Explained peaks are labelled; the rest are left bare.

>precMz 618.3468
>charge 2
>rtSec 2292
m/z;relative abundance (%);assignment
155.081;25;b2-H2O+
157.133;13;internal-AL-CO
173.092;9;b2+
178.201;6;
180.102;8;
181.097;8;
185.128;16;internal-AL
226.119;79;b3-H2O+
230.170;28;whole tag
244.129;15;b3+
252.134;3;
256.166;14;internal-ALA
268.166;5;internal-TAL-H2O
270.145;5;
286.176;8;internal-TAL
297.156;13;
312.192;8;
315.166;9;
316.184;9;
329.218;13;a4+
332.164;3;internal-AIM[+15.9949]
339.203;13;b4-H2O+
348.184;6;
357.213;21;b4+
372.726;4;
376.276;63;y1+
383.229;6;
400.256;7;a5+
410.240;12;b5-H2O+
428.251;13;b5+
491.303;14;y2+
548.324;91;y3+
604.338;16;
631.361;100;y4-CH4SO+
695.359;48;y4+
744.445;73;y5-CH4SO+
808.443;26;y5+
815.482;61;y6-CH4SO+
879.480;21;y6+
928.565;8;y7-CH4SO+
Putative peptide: ATALAIM[+15.9949]GDK[+229.1629] (high)
Chemical formula: C50[13C]4H95N12[15N]O17S
Precursor error: -0.3 ppm
Bond coverage: 8 of 9
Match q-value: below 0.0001
Source protein: Prolow-density lipoprotein receptor-related protein 1 (Lrp1, Q91ZX7)
Neutral mass: 1234.679 Da
Order taken from the database: A1-T2

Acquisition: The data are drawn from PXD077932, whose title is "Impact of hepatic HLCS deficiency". Species of origin: Mus musculus. Conditions of this sample: run type: fraction series; material: liver; genotype: Hlcs floxed; time: 24 h fasted; tmt mix: eGFP-injected control and iCre-injected Hlcs liver knockout; fraction: 20. The proteins were cleaved with trypsin. The peptide ions were fragmented by HCD; the mass spectrometer was Orbitrap Fusion Lumos.